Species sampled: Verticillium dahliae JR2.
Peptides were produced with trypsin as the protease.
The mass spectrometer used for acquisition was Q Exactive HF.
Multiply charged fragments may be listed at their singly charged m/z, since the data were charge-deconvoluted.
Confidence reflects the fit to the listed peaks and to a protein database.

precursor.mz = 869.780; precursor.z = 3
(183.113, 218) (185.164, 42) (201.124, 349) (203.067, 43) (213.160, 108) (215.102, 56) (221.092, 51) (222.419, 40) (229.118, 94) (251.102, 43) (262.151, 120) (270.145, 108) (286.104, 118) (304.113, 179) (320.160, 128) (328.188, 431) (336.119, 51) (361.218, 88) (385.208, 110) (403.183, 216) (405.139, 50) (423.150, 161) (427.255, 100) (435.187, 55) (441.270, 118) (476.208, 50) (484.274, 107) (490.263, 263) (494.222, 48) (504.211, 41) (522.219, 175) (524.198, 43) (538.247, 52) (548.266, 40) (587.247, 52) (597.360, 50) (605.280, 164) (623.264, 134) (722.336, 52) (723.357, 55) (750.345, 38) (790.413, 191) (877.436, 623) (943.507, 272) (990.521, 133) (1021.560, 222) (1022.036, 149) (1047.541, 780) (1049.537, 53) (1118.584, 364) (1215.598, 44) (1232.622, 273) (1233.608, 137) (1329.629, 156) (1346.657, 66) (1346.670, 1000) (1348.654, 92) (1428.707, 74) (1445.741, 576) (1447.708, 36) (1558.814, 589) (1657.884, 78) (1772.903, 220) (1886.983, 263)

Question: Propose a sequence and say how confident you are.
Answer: VTSDYGVLDVLVNNAGISGKDEVSR
Chance of being right: 99%
Other possibilities: nothing close

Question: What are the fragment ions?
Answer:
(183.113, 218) [b2-H2O] (185.164, 42) [int. VL-CO] (201.124, 349) [b2] (203.067, 43) [int. SD] (213.160, 108) [int. VL] (215.102, 56) [int. DV] (221.092, 51) [int. YG] (222.419, 40) [?] (229.118, 94) [int. LD] (251.102, 43) [?] (262.151, 120) [y2] (270.145, 108) [b3-H2O] (286.104, 118) [int. TSD-H2O] (304.113, 179) [int. TSD] (320.160, 128) [int. YGV] (328.188, 431) [int. VLD] (336.119, 51) [int. DYG] (361.218, 88) [y3] (385.208, 110) [int. GVLD] (403.183, 216) [b4] (405.139, 50) [?] (423.150, 161) [int. SDYG] (427.255, 100) [int. VLDV] (435.187, 55) [int. DYGV] (441.270, 118) [int. LDVL] (476.208, 50) [?] (484.274, 107) [?] (490.263, 263) [y4] (494.222, 48) [?] (504.211, 41) [?] (522.219, 175) [?] (524.198, 43) [?] (538.247, 52) [?] (548.266, 40) [?] (587.247, 52) [?] (597.360, 50) [?] (605.280, 164) [y5] (623.264, 134) [b6] (722.336, 52) [b7] (723.357, 55) [y14++] (750.345, 38) [?] (790.413, 191) [y7] (877.436, 623) [y8] (943.507, 272) [y18++] (990.521, 133) [y9] (1021.560, 222) [y20++] (1022.036, 149) [?] (1047.541, 780) [y10] (1049.537, 53) [?] (1118.584, 364) [y11] (1215.598, 44) [y12-NH3] (1232.622, 273) [y12] (1233.608, 137) [?] (1329.629, 156) [y13-NH3] (1346.657, 66) [?] (1346.670, 1000) [y13] (1348.654, 92) [?] (1428.707, 74) [y14-NH3] (1445.741, 576) [y14] (1447.708, 36) [?] (1558.814, 589) [y15] (1657.884, 78) [y16] (1772.903, 220) [y17] (1886.983, 263) [?]